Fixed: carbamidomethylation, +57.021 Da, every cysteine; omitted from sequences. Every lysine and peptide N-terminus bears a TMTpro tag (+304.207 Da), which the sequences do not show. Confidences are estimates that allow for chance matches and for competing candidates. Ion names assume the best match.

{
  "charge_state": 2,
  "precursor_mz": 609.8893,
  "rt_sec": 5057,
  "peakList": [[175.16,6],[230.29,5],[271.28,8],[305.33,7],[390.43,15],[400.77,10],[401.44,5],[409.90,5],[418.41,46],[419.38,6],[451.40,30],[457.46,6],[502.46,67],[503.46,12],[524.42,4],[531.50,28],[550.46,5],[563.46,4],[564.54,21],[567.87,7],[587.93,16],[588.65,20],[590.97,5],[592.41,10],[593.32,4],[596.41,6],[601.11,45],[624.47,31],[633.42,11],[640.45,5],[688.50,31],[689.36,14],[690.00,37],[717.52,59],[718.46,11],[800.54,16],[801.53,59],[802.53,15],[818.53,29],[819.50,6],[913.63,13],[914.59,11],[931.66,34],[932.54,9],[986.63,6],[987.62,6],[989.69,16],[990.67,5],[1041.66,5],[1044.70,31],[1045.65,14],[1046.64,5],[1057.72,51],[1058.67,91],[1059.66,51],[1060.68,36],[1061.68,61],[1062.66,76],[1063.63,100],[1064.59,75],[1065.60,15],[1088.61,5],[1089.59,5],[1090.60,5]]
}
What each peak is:
m/z 175.16: y1
m/z 390.43: a1
m/z 401.44: y7++
m/z 418.41: b1
m/z 419.38: b1 isotope
m/z 531.50: b2
m/z 601.11: parent-H2O++
m/z 688.50: y6
m/z 689.36: y6 isotope
m/z 801.53: y7
m/z 1044.70: b7
m/z 1045.65: b7 isotope
Matches:
* ILTGLLER | probable
PTMs: only the fixed ones
Formula: C49[13C]7H100N12[15N]2O15
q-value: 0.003

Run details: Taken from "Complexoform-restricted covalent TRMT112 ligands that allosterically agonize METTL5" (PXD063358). Derived from Homo sapiens. Experimental condition: strain: Ramos; material: cells; extract: streptavidin enrichment of probe-labelled proteins (protein-directed ABPP); method: TMT multiplex, MS3, Orbitrap; multiplexed conditions: DMSO or competitors FWG-1A, FWG-1B, FWG-2A, FWG-2B (50 µM, 3 h) followed by alkyne probes FWG-3A, FWG-3B, FWG-4A, FWG-4B (10 µM, 1 h); fraction: 08. Peptides were produced with trypsin as the protease. Fragmentation = CID. MS2 resolution: low (0.5 m/z tolerance).